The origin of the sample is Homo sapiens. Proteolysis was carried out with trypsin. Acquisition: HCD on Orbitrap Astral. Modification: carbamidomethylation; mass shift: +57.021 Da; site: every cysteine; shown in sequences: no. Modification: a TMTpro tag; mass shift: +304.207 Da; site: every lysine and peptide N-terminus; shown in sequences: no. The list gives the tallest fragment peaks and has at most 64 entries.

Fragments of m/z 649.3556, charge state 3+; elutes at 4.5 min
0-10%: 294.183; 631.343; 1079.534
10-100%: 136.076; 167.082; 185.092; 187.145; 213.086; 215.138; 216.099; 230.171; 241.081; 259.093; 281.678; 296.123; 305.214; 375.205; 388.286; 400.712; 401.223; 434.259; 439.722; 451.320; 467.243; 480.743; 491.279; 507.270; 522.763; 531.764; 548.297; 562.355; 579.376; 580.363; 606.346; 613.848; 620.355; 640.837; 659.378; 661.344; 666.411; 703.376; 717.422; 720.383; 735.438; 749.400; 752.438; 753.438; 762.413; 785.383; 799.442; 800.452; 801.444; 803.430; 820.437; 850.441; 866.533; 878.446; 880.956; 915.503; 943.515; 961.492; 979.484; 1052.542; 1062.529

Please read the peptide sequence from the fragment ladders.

The 3+ precursor ion, m/z 649.3556, has neutral mass 1945.045 Da.

y series, C-terminal end first, starting from the mass of water plus a proton (19.018):
y1 451.320: +432.302 = K(+304.21)
y2 579.376: +128.056 = Q
y3 666.411: +87.035 = S
y4 753.438: +87.027 = S
y5 866.533: +113.095 = L/I
Remaining mass between the last y ion and MH+: 1079.52 = a gap of unknown composition

The b series is read from the N-terminus and starts from a proton (1.007):
b2 507.270: +506.263 = maybe D + S, after taking off the terminal +304.21; order not shown
b3 620.355: +113.085 = L/I
b4 749.400: +129.045 = E
b5 878.446: +129.046 = E
b6 979.484: +101.038 = T

b 979.484 plus y 866.533 differs from the neutral mass plus two protons by 101.04 = T

What the steps support is (506.263 Da)LEETTLSSQK; they leave the rest open. L is written for L/I.

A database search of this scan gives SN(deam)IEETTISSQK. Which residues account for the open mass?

(tmtpro)-SN(deam) weighs 506.266, for the gap of 506.263.
The whole peptide comes to 1945.050 Da, against 1945.045 measured.

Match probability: 0.98
Annotated peaks:
mz,ion
187.145,int. TI-CO
215.138,int. TI
216.099,int. SQ
241.081,int. EE-H2O
259.093,int. EE
281.678,y2-NH3++
305.214,tag ion
451.320,y1+
507.270,b2+
562.355,y2-NH3+
579.376,y2+
620.355,b3+
666.411,y3+
735.438,y4-H2O+
749.400,b4+
753.438,y4+
850.441,a5+
866.533,y5+
878.446,b5+
961.492,b6-H2O+
979.484,b6+
1062.529,b7-H2O+